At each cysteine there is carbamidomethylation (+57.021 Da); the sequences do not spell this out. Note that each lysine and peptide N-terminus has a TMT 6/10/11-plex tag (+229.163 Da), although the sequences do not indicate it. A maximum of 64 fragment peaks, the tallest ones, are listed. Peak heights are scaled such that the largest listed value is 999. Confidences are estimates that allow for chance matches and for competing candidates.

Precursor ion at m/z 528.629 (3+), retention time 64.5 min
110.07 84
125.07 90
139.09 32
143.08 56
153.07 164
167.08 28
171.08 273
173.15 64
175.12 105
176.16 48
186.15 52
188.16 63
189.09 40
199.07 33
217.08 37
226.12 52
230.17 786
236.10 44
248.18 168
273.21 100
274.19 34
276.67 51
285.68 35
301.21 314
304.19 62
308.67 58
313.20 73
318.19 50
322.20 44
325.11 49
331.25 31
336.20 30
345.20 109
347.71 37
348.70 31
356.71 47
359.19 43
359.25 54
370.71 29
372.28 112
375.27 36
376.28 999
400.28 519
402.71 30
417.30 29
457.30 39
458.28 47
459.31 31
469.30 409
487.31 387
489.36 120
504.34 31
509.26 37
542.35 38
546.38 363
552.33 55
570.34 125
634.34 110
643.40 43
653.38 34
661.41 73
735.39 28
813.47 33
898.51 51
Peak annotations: internal TS-H2O = 171.08, internal TS = 189.09, internal TD-H2O = 199.07, internal TD = 217.08, whole tag = 230.17, a1 = 273.21, b1 = 301.21, y4-H2O²⁺ = 322.20, y1-NH3 = 359.25, a2 = 372.28, y1 = 376.28, b2 = 400.28, a3 = 459.31, b3-H2O = 469.30, b3 = 487.31, y2 = 489.36, y3 = 546.38, b4-CH4SO = 570.34, b4 = 634.34, y4-H2O = 643.40, y4 = 661.41, b5 = 735.39
Call: AVSM(ox)TSTDGLK (prob. 99%)
Modifications: oxidation on M4 | Explained intensity: 69% | Backbone bonds with an ion: 9 of 10 | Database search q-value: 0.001 | Protein match: ATP synthase subunit beta, chloroplastic (atpB, Q4G3C8) | Residues: 59-69 | Taxon: Emiliania huxleyi | Neutral mass: 1582.865 Da | Residues the ladder does not order: S6-T7

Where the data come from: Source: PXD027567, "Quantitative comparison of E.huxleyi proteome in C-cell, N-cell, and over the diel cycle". Sample: Emiliania huxleyi. The digest was prepared with trypsin. Spectra were recorded on Q Exactive HF using HCD fragmentation.